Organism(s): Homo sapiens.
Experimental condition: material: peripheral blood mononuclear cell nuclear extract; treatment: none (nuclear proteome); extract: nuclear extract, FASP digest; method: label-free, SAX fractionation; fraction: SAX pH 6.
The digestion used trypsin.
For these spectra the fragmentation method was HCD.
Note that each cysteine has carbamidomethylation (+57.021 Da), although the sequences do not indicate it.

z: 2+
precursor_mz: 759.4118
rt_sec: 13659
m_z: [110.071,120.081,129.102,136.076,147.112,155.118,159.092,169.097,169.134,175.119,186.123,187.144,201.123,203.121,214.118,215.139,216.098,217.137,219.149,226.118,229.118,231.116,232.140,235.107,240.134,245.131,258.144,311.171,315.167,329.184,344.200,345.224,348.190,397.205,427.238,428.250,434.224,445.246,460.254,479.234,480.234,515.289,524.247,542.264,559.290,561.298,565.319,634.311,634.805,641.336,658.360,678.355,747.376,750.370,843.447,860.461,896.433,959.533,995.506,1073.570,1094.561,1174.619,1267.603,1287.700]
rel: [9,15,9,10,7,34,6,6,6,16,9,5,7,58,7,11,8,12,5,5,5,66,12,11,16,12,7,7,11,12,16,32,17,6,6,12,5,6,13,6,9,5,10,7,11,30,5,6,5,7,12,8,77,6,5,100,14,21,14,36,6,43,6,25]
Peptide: VMLTNVLWTDLGR (0.99)
Modified residues: none; Mass error: +1.2 ppm; Explained intensity: 73%; Species: Homo sapiens; Observed mass: 1516.809 Da; Order not shown by the fragments: V1-M2
Ion assignments: y7 860.461; y6 747.376; b2 231.116; a2 203.121; y10 1174.619; y9 1073.570; y3 345.224; y5 561.298; y11 1287.700; y8 959.533; b3 344.200; y1 175.119; y4 460.254; internal LTN 329.184; y2 232.140; internal LTNV 428.250; b6 658.360; internal ML 245.131; internal ML-CO 217.137; internal LT 215.139; b5 559.290; internal TNV 315.167; internal NV-CO 186.123; internal TN 216.098; internal DL-CO 201.123; internal LTN-H2O 311.171; internal NV 214.118; b6-NH3 641.336; b5-NH3 542.264; imm(W) 159.092; b4 445.246; b4-H2O 427.238; internal LT-CO 187.144; internal DL 229.118